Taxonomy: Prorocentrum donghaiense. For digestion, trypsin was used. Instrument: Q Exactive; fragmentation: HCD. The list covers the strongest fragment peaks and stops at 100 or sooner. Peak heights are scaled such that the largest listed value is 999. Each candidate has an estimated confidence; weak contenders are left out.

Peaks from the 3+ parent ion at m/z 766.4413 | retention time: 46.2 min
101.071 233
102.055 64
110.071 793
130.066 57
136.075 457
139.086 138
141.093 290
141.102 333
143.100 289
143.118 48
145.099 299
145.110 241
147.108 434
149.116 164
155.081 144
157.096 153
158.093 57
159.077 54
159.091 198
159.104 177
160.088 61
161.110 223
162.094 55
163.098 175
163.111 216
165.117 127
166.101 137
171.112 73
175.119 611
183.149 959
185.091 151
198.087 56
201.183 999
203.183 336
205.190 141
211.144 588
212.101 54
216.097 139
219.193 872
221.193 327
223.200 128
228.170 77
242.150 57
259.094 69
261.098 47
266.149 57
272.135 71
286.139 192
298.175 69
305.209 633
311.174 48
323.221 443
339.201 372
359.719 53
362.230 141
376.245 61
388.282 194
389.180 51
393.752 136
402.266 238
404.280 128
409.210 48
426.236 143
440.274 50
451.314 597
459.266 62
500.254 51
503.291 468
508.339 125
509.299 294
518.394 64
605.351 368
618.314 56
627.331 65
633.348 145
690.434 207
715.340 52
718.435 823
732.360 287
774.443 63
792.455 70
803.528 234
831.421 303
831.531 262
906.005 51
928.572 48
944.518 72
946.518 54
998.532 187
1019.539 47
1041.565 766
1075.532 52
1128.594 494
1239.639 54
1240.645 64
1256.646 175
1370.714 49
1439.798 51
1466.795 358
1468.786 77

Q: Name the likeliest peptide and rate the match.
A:
1. LGDK(+304.21)IPLQSPIVNDTLNR (confidence 99%)

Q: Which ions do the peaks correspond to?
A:
| m/z | ion |
|---|---|
| 718.435 | b4 |
| 1041.565 | y9 |
| 305.209 | tag ion |
| 175.119 | y1 |
| 1128.594 | y10 |
| 503.291 | y4 |
| 339.201 | internal PLQ |
| 605.351 | internal GDK(+304.21) |
| 1466.795 | y13 |
| 831.421 | y7 |
| 732.360 | y6 |
| 831.531 | b5 |
| 803.528 | a5 |
| 101.071 | imm Q |
| 286.139 | b3 |
| 1256.646 | y11 |
| 426.236 | internal PLQS |
| 171.112 | b2 |
| 944.518 | y8 |
| 272.135 | y2-NH3 |
| 298.175 | internal SPI |
| 1240.645 | y11-NH3+i |
| 158.093 | y1-NH3 |
| 618.314 | y5 |
| 1239.639 | y11-NH3 |
| 359.719 | b4²⁺ |
| 715.340 | y6-NH3 |
| 143.118 | a2 |
| 928.572 | b6 |

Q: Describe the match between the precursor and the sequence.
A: By calculation the m/z is 766.4425, which means an error of -1.6 ppm.

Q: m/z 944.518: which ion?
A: At m/z 944.518 the ion is y8, which denotes the last 8 residues (IVNDTLNR), charge 1+.